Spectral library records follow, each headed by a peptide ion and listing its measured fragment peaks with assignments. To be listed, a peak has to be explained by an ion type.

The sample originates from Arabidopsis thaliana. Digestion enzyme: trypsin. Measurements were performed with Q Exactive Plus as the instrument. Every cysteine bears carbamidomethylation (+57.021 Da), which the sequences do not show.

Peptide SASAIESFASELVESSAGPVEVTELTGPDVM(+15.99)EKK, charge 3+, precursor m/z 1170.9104
120.081 / 141 (F immonium)
129.102 / 156 (y1-H2O)
131.081 / 143 (a2)
147.112 / 98 (y1)
159.076 / 329 (b2)
228.098 / 359 (b3-H2O)
243.132 / 94 (int(IE))
246.107 / 222 (b3)
275.208 / 135 (y2)
299.135 / 999 (b4-H2O)
317.145 / 818 (b4)
330.165 / 155 (int(IES))
383.189 / 118 (y6++)
401.204 / 115 (int(SAIE))
412.221 / 302 (b5-H2O)
430.232 / 343 (b5)
541.258 / 216 (b6-H2O)
551.282 / 111 (y4)
559.273 / 157 (b6)
628.289 / 173 (b7-H2O)
646.305 / 165 (b7)
650.355 / 179 (y5)
775.361 / 138 (b8-H2O)
845.394 / 106 (y7-NH3)
846.392 / 145 (b9-H2O)
862.441 / 189 (y7)
864.406 / 150 (b9)
919.460 / 402 (y8)
958.477 / 116 (y18++)
1002.496 / 109 (y9-H2O)
1020.501 / 399 (y9)
1045.503 / 124 (y20++)
1110.041 / 140 (y21++)
1133.598 / 143 (y10)
1159.560 / 114 (y22++)
1324.168 / 149 (y25++)
1359.651 / 155 (y26++)
1363.656 / 172 (y12)
1541.222 / 97 (y29++)
1844.916 / 99 (y17)
Match confidence: 99%

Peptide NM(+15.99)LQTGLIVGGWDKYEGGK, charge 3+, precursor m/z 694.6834
101.071 / 126 (Q immonium)
129.103 / 926 (y1-H2O)
130.086 / 307 (y1-NH3)
136.076 / 477 (Y immonium)
147.112 / 869 (y1)
159.092 / 149 (W immonium)
198.086 / 160 (b2-CH4SO)
245.056 / 152 (b2-NH3)
261.154 / 303 (y3)
262.086 / 999 (b2)
272.158 / 177 (int(TGL))
375.172 / 133 (b3)
407.194 / 569 (int(DKY))
548.751 / 154 (y10++)
598.290 / 172 (y11++)
774.377 / 139 (b7)
790.408 / 212 (y15++)
845.934 / 205 (y16-NH3++)
854.442 / 125 (y16++)
910.979 / 182 (y17++)
1039.471 / 134 (y9)
1096.521 / 567 (y10)
1195.590 / 346 (y11)
Match confidence: 99%

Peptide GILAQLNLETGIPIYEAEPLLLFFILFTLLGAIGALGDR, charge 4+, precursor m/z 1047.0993
120.080 / 141 (F immonium)
136.075 / 131 (Y immonium)
143.117 / 51 (a2)
175.119 / 166 (y1)
183.149 / 233 (int(IP-CO))
211.143 / 250 (int(IP))
284.196 / 118 (b3)
290.146 / 51 (y2)
293.112 / 118 (int(YE))
324.226 / 108 (int(IPI))
347.167 / 183 (y3)
355.233 / 75 (b4)
364.149 / 94 (int(YEA))
374.206 / 105 (int(PIY))
437.310 / 62 (int(PLLL))
460.251 / 134 (y4)
483.288 / 75 (b5)
503.246 / 245 (int(PIYE))
531.289 / 236 (y5)
574.285 / 107 (int(PIYEA))
584.381 / 59 (int(PLLLF))
588.310 / 565 (y6)
596.379 / 74 (b6)
643.850 / 56 (y13-NH3++)
701.388 / 227 (y7)
703.327 / 205 (int(PIYEAE))
731.448 / 112 (int(PLLLFF))
772.422 / 239 (y8)
806.481 / 55 (b8-NH3)
823.495 / 64 (b8)
829.441 / 999 (y9)
942.522 / 385 (y10)
952.537 / 58 (b9)
1055.613 / 123 (y11)
1092.594 / 57 (b11-H2O)
1093.598 / 63 (b11-NH3)
1110.604 / 134 (b11)
1139.636 / 67 (y12-NH3)
1156.681 / 129 (y12)
1205.691 / 100 (b12-H2O)
1206.681 / 125 (b12-NH3)
1223.682 / 255 (b12)
1286.710 / 54 (y13-NH3)
1303.746 / 154 (y13)
1416.839 / 82 (y14)
1433.854 / 60 (b14)
Match confidence: 99%

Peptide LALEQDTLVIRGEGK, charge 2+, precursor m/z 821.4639
101.072 / 143 (Q immonium)
129.102 / 402 (y1-H2O)
130.086 / 112 (y1-NH3)
147.113 / 199 (y1)
157.134 / 365 (a2)
185.128 / 999 (b2)
187.144 / 289 (int(TL-CO))
204.134 / 441 (y2)
215.139 / 270 (int(TL))
216.097 / 105 (int(QD-CO))
243.135 / 328 (int(LE))
244.091 / 126 (int(QD))
258.111 / 117 (int(EQ))
298.214 / 426 (b3)
314.170 / 173 (int(ALE))
390.198 / 181 (y4)
399.260 / 142 (a4)
427.258 / 256 (b4)
486.220 / 102 (int(LEQD))
546.304 / 395 (y5)
555.319 / 107 (b5)
599.834 / 102 (y11-NH3++)
608.340 / 134 (y11++)
659.393 / 420 (y6)
663.861 / 83 (y12-H2O++)
670.334 / 116 (b6)
672.861 / 244 (y12++)
729.401 / 432 (y13++)
758.459 / 473 (y7)
764.915 / 165 (y14++)
771.384 / 78 (b7)
812.449 / 144 (parent-H2O++)
871.538 / 324 (y8)
972.587 / 583 (y9)
1087.614 / 576 (y10)
1198.641 / 159 (y11-NH3)
1215.671 / 596 (y11)
1344.728 / 358 (y12)
1438.784 / 122 (b13)
1457.807 / 108 (y13)
Match confidence: 99%

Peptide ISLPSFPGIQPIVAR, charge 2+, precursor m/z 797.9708
120.080 / 416 (F immonium)
143.118 / 41 (int(GI-CO))
155.081 / 39 (int(PG))
157.097 / 47 (int(PS-CO))
167.080 / 123 (int(PS-H2O))
171.111 / 45 (int(GI))
173.127 / 42 (a2)
175.119 / 112 (y1)
183.112 / 62 (b2-H2O)
183.149 / 64 (int(LP-CO))
185.090 / 165 (int(PS))
185.163 / 39 (int(IV-CO))
201.122 / 144 (b2)
211.143 / 57 (int(LP))
213.160 / 38 (int(IV))
242.149 / 36 (int(IQ))
246.155 / 43 (y2)
296.198 / 124 (b3-H2O)
314.151 / 228 (int(PSF-H2O))
332.161 / 146 (int(PSF))
396.221 / 53 (int(PGIQ))
445.244 / 84 (int(LPSF))
475.790 / 143 (y9++)
549.323 / 108 (y10++)
555.357 / 158 (y5)
641.368 / 140 (y12++)
683.421 / 114 (y6)
853.526 / 90 (y8)
950.563 / 999 (y9)
1097.633 / 63 (y10)
1184.686 / 93 (y11)
1281.747 / 271 (y12)
Match confidence: 99%

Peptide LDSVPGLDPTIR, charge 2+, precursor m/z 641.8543
175.119 / 219 (y1)
201.122 / 142 (a2)
229.119 / 310 (b2)
254.149 / 65 (int(VPG))
298.138 / 561 (b3-H2O)
316.152 / 356 (b3)
383.190 / 121 (int(PGLD))
397.205 / 100 (b4-H2O)
434.747 / 234 (y8++)
486.299 / 613 (y4)
771.432 / 103 (y7)
868.477 / 999 (y8)
Match confidence: 99%